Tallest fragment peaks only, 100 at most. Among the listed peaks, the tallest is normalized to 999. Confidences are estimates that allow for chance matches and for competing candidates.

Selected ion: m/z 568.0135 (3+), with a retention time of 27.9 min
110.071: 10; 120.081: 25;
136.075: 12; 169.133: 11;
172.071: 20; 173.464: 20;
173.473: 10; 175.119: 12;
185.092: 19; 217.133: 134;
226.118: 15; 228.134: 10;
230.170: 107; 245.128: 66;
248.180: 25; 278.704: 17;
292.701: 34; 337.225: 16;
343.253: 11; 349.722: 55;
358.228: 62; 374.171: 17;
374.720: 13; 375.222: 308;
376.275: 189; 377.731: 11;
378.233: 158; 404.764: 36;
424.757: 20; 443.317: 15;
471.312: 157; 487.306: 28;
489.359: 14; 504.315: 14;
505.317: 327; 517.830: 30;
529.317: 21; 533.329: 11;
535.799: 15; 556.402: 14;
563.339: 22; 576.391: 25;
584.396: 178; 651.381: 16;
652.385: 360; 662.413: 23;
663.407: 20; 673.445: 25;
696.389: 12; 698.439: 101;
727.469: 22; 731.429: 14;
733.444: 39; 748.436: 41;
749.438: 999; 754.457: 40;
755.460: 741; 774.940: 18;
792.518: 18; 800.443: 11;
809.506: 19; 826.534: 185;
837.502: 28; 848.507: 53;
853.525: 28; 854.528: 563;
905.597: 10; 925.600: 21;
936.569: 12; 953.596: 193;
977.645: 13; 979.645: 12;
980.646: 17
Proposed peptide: (+229.16)-QLINGVVPFEK(+229.16) (confidence 99%)
Modified residues: a TMT 6/10/11-plex tag on the N-terminus and a TMT 6/10/11-plex tag on K11 | Molecular formula: C74[13C]8H134N16[15N]2O20 | Calculated monoisotopic mass: 1701.0231 Da | Mass error: -2.6 ppm | Share of listed intensity explained: 83% | Bonds covered: 10 of 10 | Protein: L-arabinitol 4-dehydrogenase (CTHT_0073860, G0SHY8) | Protein positions: 322-332 | Species: Chaetomium thermophilum | Observed mass: 1701.019 Da
Ions assigned: immonium F = 120.081; int(NG) = 172.071; int(PF-CO) = 217.133; int(IN) = 228.134; tag ion = 230.170; int(PF) = 245.128; b1 = 358.228; int(PFE) = 374.171; y4++ = 375.222; y1 = 376.275; y5++ = 424.757; a2 = 443.317; b2 = 471.312; y2-H2O = 487.306; y2 = 505.317; a3 = 556.402; b3 = 584.396; y3 = 652.385; b4 = 698.439; a5 = 727.469; y4-H2O = 731.429; y4 = 749.438; b5 = 755.460; a6 = 826.534; b6-NH3 = 837.502; y5 = 848.507; b6 = 854.528; a7 = 925.600; b7-NH3 = 936.569; b7 = 953.596

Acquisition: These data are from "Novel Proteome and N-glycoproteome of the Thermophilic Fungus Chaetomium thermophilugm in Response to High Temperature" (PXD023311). Material from Thermochaetoides thermophila was analysed. Experimental condition: strain: CGMCC 3.17990; material: mycelium; medium: CCM medium; time: 3 days growth; temperature: 30, 50 and 55 °C mixed in one TMT set; fraction: 17. For digestion, trypsin was used. Recorded with HCD fragmentation (instrument: Q Exactive Plus).